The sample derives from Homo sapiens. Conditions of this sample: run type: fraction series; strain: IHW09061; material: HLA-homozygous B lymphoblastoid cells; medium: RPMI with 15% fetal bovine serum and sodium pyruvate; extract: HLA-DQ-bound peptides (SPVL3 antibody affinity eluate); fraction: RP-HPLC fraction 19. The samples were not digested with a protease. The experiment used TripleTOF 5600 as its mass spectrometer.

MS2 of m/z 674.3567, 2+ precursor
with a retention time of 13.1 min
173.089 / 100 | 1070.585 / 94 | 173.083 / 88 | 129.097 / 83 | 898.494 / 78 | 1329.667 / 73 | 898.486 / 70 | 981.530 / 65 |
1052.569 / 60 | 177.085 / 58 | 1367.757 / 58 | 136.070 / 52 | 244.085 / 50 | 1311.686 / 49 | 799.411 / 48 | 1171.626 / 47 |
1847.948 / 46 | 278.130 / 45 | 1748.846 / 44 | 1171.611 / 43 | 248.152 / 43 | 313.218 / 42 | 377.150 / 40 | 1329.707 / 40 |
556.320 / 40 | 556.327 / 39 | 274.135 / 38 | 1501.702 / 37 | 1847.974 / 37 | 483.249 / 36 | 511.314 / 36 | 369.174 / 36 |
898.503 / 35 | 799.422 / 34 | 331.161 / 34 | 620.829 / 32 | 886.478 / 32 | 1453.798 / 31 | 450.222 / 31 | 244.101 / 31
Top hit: IAKGWQDVTATSA (prob. 99%)
PTMs: none
Elemental formula: C59H94N16O20
Calculated mass: 1346.6830 Da
Precursor error: +11.7 ppm
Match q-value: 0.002
Organism: Homo sapiens
Neutral mass: 1346.699 Da
Interpreted peaks:
173.089 / 100 n/a | 1070.585 / 94 b10 | 173.083 / 88 n/a | 129.097 / 83 n/a | 898.494 / 78 n/a | 1329.667 / 73 n/a | 898.486 / 70 b8 | 981.530 / 65 b9-H2O |
1052.569 / 60 b10-H2O | 177.085 / 58 y2 | 1367.757 / 58 n/a | 136.070 / 52 n/a | 244.085 / 50 n/a | 1311.686 / 49 n/a | 799.411 / 48 b7 | 1171.626 / 47 n/a |
1847.948 / 46 n/a | 278.130 / 45 y3 | 1748.846 / 44 n/a | 1171.611 / 43 b11 | 248.152 / 43 n/a | 313.218 / 42 b3 | 377.150 / 40 n/a | 1329.707 / 40 n/a |
556.320 / 40 n/a | 556.327 / 39 b5 | 274.135 / 38 TAT internal | 1501.702 / 37 n/a | 1847.974 / 37 n/a | 483.249 / 36 n/a | 511.314 / 36 n/a | 369.174 / 36 n/a |
898.503 / 35 n/a | 799.422 / 34 n/a | 331.161 / 34 y4-H2O | 620.829 / 32 b12-H2O++ | 886.478 / 32 n/a | 1453.798 / 31 n/a | 450.222 / 31 y5 | 244.101 / 31 n/a